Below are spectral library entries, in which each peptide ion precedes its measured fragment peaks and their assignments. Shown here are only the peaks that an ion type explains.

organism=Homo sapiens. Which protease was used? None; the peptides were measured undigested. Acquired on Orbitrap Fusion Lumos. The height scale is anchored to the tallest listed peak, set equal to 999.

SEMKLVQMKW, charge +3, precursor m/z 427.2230
159.09 269 immonium W
189.09 999 a2
205.10 249 y1
217.08 453 b2
333.19 428 y2
341.22 217 int. LVQ
373.23 180 int. MKL
388.20 105 int. QMK
458.26 98 y7-NH3(2+)
464.23 292 y3
472.29 78 int. MKLV
476.22 80 b4
523.78 75 y8-NH3(2+)
571.29 133 b5-H2O
574.28 190 y4-H2O
575.26 384 y4-NH3
589.30 329 b5
592.29 293 y4
660.37 102 a6
688.37 90 b6
691.36 349 y5
787.42 100 y6-NH3
804.44 643 y6
932.54 603 y7
1063.58 653 y8
1174.61 200 y9-H2O
1192.62 75 y9
Confidence in the match: secure, 99%

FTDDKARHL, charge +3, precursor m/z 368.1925
110.07 177 immonium H
120.08 999 immonium F
132.10 20 y1
221.13 30 a2
269.16 78 y2
304.19 34 y5-NH3(2+)
312.70 36 y5(2+)
370.21 140 y6(2+)
427.73 85 y7(2+)
496.30 245 y4
624.39 77 y5
739.42 106 y6
955.49 88 y8
Confidence in the match: secure, 99%